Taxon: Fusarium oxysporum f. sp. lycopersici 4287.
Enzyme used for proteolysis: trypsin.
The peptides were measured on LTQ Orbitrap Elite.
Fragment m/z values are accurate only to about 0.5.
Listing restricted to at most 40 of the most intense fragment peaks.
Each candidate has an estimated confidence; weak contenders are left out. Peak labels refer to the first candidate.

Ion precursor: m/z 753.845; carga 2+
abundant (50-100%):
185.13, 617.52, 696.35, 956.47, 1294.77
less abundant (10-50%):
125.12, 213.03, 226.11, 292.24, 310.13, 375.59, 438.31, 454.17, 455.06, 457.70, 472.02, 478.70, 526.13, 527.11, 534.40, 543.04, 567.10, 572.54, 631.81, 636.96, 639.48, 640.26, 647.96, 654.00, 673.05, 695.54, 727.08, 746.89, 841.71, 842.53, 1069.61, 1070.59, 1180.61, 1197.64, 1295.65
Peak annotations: 185.13 = a2, 213.03 = b2, 292.24 = b3-H2O, 310.13 = b3, 438.31 = b4, 478.70 = y8^2+, 526.13 = y4, 534.40 = b5-NH3, 647.96 = y11^2+, 696.35 = y12^2+, 727.08 = y6, 841.71 = y7, 842.53 = y7 isotope, 956.47 = y8, 1069.61 = y9, 1070.59 = y9 isotope, 1180.61 = y10-NH3, 1197.64 = y10, 1294.77 = y11, 1295.65 = y11 isotope
Best hit: DPPQLDNSNTYSR
P(correct): 99%
Elemental formula: C62H95N19O25
Matched intensity: 54%
Cleavages seen: 8 of 12
From protein: Secreted protein (FOXG_12378, A0A0J9VPX1)
Location: 84-96
Observed mass: 1505.675 Da